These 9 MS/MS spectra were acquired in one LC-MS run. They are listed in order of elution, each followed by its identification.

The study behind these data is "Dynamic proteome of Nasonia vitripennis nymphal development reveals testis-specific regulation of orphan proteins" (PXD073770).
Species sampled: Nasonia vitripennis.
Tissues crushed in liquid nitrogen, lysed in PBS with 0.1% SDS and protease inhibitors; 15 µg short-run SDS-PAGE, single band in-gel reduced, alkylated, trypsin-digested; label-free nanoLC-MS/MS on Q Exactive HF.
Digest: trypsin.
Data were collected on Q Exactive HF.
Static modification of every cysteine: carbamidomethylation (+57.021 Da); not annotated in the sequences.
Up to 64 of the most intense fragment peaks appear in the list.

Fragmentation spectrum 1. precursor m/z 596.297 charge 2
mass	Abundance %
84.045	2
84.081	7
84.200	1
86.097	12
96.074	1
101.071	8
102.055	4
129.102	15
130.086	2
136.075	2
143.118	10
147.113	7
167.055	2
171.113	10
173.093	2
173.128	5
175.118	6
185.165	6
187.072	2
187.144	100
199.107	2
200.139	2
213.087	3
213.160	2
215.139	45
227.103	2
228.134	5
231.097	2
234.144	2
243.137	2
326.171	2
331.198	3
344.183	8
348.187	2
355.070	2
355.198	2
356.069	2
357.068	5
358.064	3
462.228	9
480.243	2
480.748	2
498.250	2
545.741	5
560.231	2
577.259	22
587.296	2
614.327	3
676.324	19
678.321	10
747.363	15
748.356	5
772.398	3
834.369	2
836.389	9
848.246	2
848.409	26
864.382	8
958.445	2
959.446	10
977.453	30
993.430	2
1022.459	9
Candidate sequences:
1) TLETAVDNNSK - confident
Stretches of unproven order: T1-L2
Assigned peaks: a2 (187.14), b2 (215.14), y9 (977.45), y8 (848.41), y5 (577.26), y6 (676.32), y1-H2O (129.10), y7 (747.36), L/I immonium (86.10), int(AV-CO) (143.12), int(AV) (171.11), y9-H2O (959.45), y4 (462.23), b3 (344.18), y1 (147.11), K-NH3 immonium (84.08), E immonium (102.06), int(ET-H2O) (213.09), b9 (958.45), y1-NH3 (130.09), y2 (234.14), y5-NH3 (560.23), y3 (348.19), b5-H2O (498.25), int(ET) (231.10), precursor-H2O²⁺ (587.30), E-H2O immonium (84.05), b3-H2O (326.17), int(TA) (173.09)

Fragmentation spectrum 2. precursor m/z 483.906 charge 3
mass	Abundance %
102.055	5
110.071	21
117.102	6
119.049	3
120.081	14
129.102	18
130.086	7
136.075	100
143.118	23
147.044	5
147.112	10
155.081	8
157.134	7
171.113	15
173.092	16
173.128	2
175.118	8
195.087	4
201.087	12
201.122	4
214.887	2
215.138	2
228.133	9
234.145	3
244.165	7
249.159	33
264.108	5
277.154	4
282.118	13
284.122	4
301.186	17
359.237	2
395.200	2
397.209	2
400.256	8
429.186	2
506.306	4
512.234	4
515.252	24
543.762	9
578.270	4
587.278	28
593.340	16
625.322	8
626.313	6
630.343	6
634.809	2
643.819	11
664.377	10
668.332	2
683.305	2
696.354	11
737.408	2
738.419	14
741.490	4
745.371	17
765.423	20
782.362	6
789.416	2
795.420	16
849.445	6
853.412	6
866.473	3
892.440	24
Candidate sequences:
1) YLSGHFDTEVGPK - confident
From protein: Enolase-phosphatase E1 (A0A7M7Q3N3); Taxon: Nasonia vitripennis; Stretches of unproven order: T8-E9
Assigned peaks: Y immonium (136.08), a2 (249.16), y11²⁺ (587.28), y8 (892.44), y9²⁺ (515.25), H immonium (110.07), y1-H2O (129.10), y3 (301.19), y7 (745.37), F immonium (120.08), int(SGH) (282.12), y12²⁺ (643.82), y1 (147.11), y10²⁺ (543.76), y4 (400.26), int(GP) (155.08), y1-NH3 (130.09), y2 (244.17), y6 (630.34), int(SGH-H2O) (264.11), E immonium (102.06), b2 (277.15), int(LS) (201.12), int(GH) (195.09), y11-H2O²⁺ (578.27), int(LS-CO) (173.13), int(SGHF) (429.19), y12-H2O²⁺ (634.81), int(LSGH) (395.20)
Likely co-fragmented peptide: AVVAIDSYK (2+), giving b2 (171.11), y3 (397.21), y4 (512.23), y6 (696.35), y7 (795.42)

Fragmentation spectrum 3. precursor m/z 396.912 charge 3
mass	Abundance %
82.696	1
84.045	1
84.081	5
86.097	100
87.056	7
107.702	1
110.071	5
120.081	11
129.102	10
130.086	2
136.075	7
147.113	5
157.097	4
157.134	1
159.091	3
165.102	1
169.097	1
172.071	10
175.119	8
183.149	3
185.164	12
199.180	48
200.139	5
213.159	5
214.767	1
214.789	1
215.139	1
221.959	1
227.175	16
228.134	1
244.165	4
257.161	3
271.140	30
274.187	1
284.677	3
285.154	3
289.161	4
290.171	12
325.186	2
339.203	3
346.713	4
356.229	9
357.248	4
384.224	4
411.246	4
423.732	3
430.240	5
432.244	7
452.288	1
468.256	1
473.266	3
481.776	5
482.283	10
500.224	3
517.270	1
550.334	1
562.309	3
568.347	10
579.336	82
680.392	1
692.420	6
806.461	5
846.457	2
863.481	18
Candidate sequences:
1) ILVGNLPAHVR - confident
Stretches of unproven order: none
Assigned peaks: L/I immonium (86.10), y5 (579.34), a2 (199.18), int(VGN) (271.14), y8 (863.48), b2 (227.18), y5²⁺ (290.17), int(LV-CO) (185.16), int(GN) (172.07), int(VG-CO) (129.10), y4 (482.28), y1 (175.12), N immonium (87.06), y8²⁺ (432.24), y6 (692.42), int(LV) (213.16), int(NL-CO) (200.14), H immonium (110.07), y7 (806.46), y9²⁺ (481.78), y3 (411.25), int(LVGN) (384.22), int(VG) (157.10), y6²⁺ (346.71), int(GNL) (285.15), y2-NH3 (257.16), y8-NH3²⁺ (423.73), y5-NH3 (562.31), y9-NH3²⁺ (473.27), y8-NH3 (846.46), int(NLP) (325.19), int(PA) (169.10), int(NL) (228.13), y2 (274.19)

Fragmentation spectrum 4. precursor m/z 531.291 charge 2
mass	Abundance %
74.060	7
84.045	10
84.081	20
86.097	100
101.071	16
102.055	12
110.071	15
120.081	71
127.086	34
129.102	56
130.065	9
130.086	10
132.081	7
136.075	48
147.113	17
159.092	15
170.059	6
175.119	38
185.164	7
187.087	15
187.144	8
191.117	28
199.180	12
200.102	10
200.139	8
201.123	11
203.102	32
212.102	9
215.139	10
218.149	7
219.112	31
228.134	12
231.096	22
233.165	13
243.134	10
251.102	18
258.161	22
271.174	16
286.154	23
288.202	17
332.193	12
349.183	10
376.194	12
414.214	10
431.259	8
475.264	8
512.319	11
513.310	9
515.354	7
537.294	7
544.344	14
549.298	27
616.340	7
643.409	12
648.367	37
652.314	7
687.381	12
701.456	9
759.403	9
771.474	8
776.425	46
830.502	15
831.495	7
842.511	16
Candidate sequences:
1) VWQVSISSR - confident
From protein: Small ribosomal subunit protein RACK1 (100117752, A0A7M7QRJ8); Taxon: Nasonia vitripennis; Stretches of unproven order: V1-W2, S5-I6
Assigned peaks: L/I immonium (86.10), y7 (776.43), y1 (175.12), y6 (648.37), y5 (549.30), b2 (286.15), a2 (258.16), Q immonium (101.07), W immonium (159.09), Q-NH3 immonium (84.05), y3 (349.18), b3 (414.21), y7-NH3 (759.40)
Likely co-fragmented peptide: FAAQVLVGAGK (2+), giving y1 (147.11), b2 (219.11), y4 (332.19), y5 (431.26), y6 (544.34), y7 (643.41), y8 (771.47), y9 (842.51)

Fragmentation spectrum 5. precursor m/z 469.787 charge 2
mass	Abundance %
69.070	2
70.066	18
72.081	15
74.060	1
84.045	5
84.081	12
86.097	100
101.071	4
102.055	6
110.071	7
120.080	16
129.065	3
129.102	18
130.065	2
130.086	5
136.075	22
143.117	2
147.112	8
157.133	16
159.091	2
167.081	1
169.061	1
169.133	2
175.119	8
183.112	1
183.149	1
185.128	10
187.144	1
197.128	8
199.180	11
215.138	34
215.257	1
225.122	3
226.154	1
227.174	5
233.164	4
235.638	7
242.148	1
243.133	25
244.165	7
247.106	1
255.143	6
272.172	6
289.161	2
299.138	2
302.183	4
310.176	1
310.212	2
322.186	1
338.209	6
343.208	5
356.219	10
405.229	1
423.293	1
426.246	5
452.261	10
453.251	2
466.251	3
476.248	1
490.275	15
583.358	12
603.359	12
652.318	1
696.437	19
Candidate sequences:
1) EILIPTPR - confident
From protein: Methenyltetrahydrofolate synthase domain-containing protein (100123721, A0A7M7GHC4); Taxon: Nasonia vitripennis; Stretches of unproven order: E1-I2, P5-T6
Assigned peaks: L/I immonium (86.10), a2 (215.14), b2 (243.13), y6 (696.44), P immonium (70.07), y5 (583.36), int(IL-CO) (199.18), b3 (356.22), y4-H2O (452.26), y1 (175.12), y4²⁺ (235.64), y2 (272.17), b3-H2O (338.21), y2-NH3 (255.14), a1 (102.06), int(IL) (227.17), E-H2O immonium (84.05), b2-H2O (225.12), y4-NH3 (453.25), T immonium (74.06)

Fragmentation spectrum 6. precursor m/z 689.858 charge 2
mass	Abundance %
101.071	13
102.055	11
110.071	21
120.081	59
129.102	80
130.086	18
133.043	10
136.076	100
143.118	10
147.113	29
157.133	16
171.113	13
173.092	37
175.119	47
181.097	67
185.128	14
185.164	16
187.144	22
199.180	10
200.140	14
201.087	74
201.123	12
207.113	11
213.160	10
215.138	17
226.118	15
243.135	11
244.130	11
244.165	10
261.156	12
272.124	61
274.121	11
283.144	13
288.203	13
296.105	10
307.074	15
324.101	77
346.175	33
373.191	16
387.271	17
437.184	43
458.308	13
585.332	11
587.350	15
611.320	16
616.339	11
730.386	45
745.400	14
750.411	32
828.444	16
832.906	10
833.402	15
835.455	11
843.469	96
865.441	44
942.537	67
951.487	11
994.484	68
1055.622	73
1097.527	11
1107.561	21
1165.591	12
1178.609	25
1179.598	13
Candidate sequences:
1) YCLVLNNDLVR - confident
From protein: Poly [ADP-ribose] polymerase (A0A7M7T8N1); Taxon: Nasonia vitripennis; Stretches of unproven order: Y1-C2, N7-D8, L9-V10
Assigned peaks: Y immonium (136.08), y7 (843.47), b2 (324.10), y9 (1055.62), y8 (942.54), y1 (175.12), y6 (730.39), b3 (437.18), y3 (387.27), int(CLV) (373.19), y5 (616.34), a2 (296.11), C(cam) immonium (133.04)

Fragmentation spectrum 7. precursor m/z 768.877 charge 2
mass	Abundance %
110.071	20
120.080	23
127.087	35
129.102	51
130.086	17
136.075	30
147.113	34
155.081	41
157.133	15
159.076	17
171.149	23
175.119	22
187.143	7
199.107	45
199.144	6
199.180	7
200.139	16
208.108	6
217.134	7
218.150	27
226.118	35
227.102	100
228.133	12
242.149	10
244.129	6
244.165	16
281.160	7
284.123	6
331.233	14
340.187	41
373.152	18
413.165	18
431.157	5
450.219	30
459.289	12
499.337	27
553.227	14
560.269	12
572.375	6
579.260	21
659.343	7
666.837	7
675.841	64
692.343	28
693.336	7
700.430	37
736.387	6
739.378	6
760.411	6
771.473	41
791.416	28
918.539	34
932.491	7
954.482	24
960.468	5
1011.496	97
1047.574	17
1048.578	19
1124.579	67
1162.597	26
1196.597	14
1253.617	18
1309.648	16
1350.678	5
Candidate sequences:
1) DAPELGYVIESTDK - confident
Stretches of unproven order: D1-A2, S11-D13
Assigned peaks: y9 (1011.50), y10 (1124.58), y12²⁺ (675.84), y1-H2O (129.10), int(PEL) (340.19), y1 (147.11), y4 (450.22), Y immonium (136.08), y7 (791.42), y6 (692.34), y8 (954.48), y5 (579.26), y11 (1253.62), b4 (413.17), y1-NH3 (130.09), a2 (159.08), int(PELGY) (560.27), y12-H2O²⁺ (666.84), y2-H2O (244.13), b3 (284.12), y12 (1350.68)
Likely co-fragmented peptide: GPAM(+15.99)DEFAGALQLAK (2+), giving b2 (155.08), y2 (218.15), b3 (226.12), y3 (331.23), b4 (373.15), y4 (459.29), y5 (572.38), y7 (700.43), y8 (771.47), y9 (918.54), y10 (1047.57), y12 (1309.65)

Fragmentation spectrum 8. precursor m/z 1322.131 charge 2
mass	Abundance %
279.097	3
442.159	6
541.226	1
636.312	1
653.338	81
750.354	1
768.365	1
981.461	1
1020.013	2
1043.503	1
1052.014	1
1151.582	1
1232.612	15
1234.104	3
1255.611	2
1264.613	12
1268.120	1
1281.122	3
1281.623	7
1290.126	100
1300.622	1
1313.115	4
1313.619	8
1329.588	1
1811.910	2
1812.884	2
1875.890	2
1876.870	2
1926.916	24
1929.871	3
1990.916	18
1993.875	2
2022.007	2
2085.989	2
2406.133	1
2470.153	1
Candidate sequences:
1) DYYVPSALQLFSTSM(+15.99)RDPAFYR - fairly confident
Stretches of unproven order: P5-R16, P18-R22
Assigned peaks: precursor-CH4SO²⁺ (1290.13), y5 (653.34), b17-CH4SO (1926.92), b17 (1990.92), y21-CH4SO²⁺ (1232.61), y21²⁺ (1264.61), precursor-NH3²⁺ (1313.62), b3 (442.16), precursor-H2O²⁺ (1313.12), b2 (279.10), y18-NH3 (2085.99), b16 (1875.89), y18-CH4SO²⁺ (1020.01), y21-H2O²⁺ (1255.61), y18-NH3²⁺ (1043.50), y5-NH3 (636.31), y18²⁺ (1052.01), b4 (541.23), y6 (768.37), y6-H2O (750.35), y11-NH3 (1329.59)

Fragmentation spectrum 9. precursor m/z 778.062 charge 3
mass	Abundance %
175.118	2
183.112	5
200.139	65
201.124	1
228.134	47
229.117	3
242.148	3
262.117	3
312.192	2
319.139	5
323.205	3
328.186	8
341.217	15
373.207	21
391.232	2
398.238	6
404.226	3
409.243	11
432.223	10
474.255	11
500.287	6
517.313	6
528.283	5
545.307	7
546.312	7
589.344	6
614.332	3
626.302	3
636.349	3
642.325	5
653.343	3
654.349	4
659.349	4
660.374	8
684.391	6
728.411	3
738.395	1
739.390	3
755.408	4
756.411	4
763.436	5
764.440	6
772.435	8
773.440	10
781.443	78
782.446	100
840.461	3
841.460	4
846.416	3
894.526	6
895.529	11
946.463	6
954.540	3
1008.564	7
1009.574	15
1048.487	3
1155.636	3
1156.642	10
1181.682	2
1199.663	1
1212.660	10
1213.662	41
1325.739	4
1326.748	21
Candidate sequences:
1) LDVIAETFDETTSHIAPGIFR - fairly confident
From protein: FAD dependent oxidoreductase domain-containing protein (A0A7M7Q4I0); Taxon: Nasonia vitripennis; Stretches of unproven order: L1-D2, A5-E6, T7-E10, T11-I15, P17-F20
Assigned peaks: b3 (328.19), y6 (660.37), y17²⁺ (946.46), y5 (589.34), y15²⁺ (846.42), b2 (229.12), y1 (175.12), a2 (201.12), y11 (1199.66)
Likely co-fragmented peptide: NILGFNIPPLTPEK (2+), giving b2 (228.13), b3 (341.22), y3 (373.21), b4 (398.24), y4 (474.26), b5 (545.31), b6 (659.35), y6 (684.39), b7 (772.44), y7 (781.44), y8 (894.53), y9 (1008.56), y10 (1155.64), y11 (1212.66), y12 (1325.74)